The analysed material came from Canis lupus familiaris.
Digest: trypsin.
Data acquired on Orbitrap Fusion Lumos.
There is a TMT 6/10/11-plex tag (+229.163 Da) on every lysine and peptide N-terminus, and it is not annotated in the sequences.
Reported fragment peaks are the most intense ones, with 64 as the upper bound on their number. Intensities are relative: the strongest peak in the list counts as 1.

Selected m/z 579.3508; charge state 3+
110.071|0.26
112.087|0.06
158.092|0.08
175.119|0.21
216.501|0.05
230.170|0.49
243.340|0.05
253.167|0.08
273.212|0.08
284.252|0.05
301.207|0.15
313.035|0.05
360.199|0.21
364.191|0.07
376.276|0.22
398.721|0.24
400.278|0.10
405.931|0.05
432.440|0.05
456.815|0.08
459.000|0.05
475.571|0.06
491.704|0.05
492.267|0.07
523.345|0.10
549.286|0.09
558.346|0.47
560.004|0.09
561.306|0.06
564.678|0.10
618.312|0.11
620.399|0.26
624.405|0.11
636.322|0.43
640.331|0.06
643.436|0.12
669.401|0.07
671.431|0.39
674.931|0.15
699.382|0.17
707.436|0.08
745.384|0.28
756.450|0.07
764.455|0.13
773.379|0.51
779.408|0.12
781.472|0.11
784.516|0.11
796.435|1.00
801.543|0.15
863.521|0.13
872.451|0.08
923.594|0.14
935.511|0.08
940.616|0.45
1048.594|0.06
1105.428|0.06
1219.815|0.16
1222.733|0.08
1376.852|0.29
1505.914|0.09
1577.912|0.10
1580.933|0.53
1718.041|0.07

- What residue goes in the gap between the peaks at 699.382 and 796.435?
  Spacing 97.053 -> proline (P), residue mass 97.053.

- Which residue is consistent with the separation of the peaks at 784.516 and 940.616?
  The spacing comes out at 156.100. That corresponds to arginine (R), residue mass 156.101.

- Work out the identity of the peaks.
  y1 +R = 175.12, y3 +QG = 360.20, y6 +PLE = 699.38, y7 +P = 796.44, y7++ = 398.72, b1 +A = 301.21, b2 +V = 400.28, b4 +TG = 558.35, b5 +I = 671.43, b6 +L = 784.52, b7 +R = 940.62, b10++ +PPL = 624.41, b11 +E = 1376.85, b13++ +QG = 781.47, y1-NH3 = 158.09, y7-NH3 = 779.41, y8-NH3 = 935.51, y9-NH3 = 1048.59, b7-NH3 = 923.59, a1 = 273.21, a5 = 643.44, immonium R-NH3 = 112.09, cleaved tag = 230.17

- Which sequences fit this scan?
  1. AVTGILRPPLEQGR (very strong, 99%)